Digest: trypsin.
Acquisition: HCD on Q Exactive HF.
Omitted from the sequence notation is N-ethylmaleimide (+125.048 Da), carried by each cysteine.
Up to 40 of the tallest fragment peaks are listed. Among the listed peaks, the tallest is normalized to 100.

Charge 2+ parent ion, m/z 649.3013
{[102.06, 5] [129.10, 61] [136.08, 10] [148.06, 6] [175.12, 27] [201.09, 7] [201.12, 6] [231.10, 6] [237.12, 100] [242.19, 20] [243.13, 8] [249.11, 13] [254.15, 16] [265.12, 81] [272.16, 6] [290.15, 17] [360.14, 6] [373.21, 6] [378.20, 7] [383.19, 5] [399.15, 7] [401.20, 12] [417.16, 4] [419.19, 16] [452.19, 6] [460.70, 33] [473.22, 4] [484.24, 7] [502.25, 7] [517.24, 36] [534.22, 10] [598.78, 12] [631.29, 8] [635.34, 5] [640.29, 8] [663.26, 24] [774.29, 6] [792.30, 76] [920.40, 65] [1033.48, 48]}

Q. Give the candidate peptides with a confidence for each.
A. TYLKEEDEDR
Assignment confidence: very high, 99%
Also possible: none close

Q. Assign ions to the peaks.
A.
102.06	E immonium
136.08	Y immonium
175.12	y_1
237.12	a_2
242.19	LK internal
265.12	b_2
290.15	y_2
378.20	b_3
419.19	y_3
452.19	y_7-NH3++
460.70	y_7++
517.24	y_8++
534.22	y_4
598.78	y_9++
635.34	b_5
640.29	precursor-H2O++
663.26	y_5
774.29	y_6-H2O
792.30	y_6
920.40	y_7
1033.48	y_8

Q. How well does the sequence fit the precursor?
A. The m/z should be 649.2990 in theory, so the error is +3.6 ppm.

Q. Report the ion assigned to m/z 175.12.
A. It is y_1 at m/z 175.12: the last residue (R), charge 1+.

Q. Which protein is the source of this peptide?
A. Large ribosomal subunit protein uL18 (rpl-5, P49405), residues 208 to 217.